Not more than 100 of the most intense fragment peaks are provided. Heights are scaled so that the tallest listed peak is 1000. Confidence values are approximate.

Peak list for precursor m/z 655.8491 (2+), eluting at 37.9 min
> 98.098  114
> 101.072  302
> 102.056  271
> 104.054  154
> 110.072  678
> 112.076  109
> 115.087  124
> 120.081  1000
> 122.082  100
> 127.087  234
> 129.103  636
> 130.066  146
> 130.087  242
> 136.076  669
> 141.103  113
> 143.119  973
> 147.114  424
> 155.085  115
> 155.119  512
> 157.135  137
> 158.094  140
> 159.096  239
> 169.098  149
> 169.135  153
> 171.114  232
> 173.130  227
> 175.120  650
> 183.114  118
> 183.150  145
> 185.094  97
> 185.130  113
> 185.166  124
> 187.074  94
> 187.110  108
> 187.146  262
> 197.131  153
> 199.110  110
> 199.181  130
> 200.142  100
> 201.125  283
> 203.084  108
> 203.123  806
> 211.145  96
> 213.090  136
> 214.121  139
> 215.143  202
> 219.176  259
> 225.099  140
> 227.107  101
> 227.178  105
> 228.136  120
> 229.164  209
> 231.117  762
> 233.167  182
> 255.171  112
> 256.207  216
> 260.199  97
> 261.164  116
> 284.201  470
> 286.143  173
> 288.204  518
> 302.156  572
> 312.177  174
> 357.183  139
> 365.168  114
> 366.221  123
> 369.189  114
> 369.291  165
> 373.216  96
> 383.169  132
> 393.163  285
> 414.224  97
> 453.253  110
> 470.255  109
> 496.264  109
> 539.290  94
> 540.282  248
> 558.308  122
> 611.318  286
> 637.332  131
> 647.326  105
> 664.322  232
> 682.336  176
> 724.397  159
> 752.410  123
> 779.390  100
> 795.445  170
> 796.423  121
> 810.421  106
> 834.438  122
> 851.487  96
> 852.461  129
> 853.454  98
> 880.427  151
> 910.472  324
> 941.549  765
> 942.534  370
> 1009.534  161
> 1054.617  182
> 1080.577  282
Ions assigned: {"Imm-M": 104.054, "Imm-H": 110.072, "a2": 203.123, "y2-18": 211.145, "b2": 231.117, "int AVD": 286.143, "b3": 302.156, "y3": 366.221, "int ASSH": 383.169, "y4": 453.253, "y10-18(2+)": 496.264, "y5": 540.282, "y6": 611.318, "prec-17(2+)": 647.326, "y7": 724.397, "y8": 795.445, "y9": 910.472, "y10": 1009.534, "y11": 1080.577}
Top candidate: VMAVDALASSHPL, high
Chemical formula: C57H95N15O18S | Calculated mass: 1309.6700 Da | Backbone bonds with an ion: 9 of 12 | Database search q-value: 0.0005 | Protein match: Aminopeptidase N (ANPEP, P15144) | Protein positions: 443-455 | Order taken from the database: V1-M2, H11-L13

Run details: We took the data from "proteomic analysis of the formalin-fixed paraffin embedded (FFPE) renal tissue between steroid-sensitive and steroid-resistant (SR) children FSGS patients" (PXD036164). Taxon: Homo sapiens. The sample: material: kidney biopsy, formalin-fixed paraffin-embedded; clinical group: focal segmental glomerulosclerosis (children). Peptides were generated by digestion with trypsin. Setup: Q Exactive HF, HCD.